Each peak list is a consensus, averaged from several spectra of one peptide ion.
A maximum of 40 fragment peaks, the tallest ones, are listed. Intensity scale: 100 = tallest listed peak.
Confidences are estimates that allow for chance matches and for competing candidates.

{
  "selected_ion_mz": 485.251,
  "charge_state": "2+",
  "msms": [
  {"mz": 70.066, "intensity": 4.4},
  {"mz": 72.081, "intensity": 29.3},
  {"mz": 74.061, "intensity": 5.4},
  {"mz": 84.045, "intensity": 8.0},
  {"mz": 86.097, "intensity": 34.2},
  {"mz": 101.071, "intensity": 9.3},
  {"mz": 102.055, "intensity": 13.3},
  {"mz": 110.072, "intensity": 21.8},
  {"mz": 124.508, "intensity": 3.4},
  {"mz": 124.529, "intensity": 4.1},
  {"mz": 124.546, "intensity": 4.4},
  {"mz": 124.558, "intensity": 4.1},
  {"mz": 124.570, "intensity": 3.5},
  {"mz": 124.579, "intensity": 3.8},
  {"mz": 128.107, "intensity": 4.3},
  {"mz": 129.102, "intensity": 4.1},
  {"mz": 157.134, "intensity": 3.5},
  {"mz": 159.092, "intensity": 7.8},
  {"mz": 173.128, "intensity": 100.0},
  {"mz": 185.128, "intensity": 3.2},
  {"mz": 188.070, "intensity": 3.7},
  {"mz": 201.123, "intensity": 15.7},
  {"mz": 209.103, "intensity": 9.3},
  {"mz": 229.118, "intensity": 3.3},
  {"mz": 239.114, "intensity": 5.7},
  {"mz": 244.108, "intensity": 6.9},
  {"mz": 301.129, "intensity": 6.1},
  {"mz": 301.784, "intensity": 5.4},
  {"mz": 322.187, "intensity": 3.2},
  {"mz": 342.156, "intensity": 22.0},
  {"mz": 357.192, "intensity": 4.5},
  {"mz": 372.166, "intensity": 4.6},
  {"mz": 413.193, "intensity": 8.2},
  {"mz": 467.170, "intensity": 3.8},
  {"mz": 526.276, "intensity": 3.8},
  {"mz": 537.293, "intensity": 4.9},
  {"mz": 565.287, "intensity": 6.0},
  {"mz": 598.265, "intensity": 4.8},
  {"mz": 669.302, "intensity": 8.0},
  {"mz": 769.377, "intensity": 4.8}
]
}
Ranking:
1. TVGWIAHW 0.99
Modifications: none; Molecular formula: C48H64N12O10; Monoisotopic mass: 968.4868 Da; Taxon: Escherichia coli; Stretches of unproven order: T1-V2, G3-W4, H7-W8
Peak assignments: immonium V at 72.08, a1 at 74.06, immonium L/I at 86.10, immonium H at 110.07, IA-CO internal at 157.13, immonium W at 159.09, a2 at 173.13, IA internal at 185.13, b2 at 201.12, AH internal at 209.10, GW internal at 244.11, IAH internal at 322.19, y2 at 342.16, GWI internal at 357.19, y3 at 413.19, y4 at 526.28, y6 at 769.38

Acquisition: The sample is from Escherichia coli. Ions fragmented via HCD.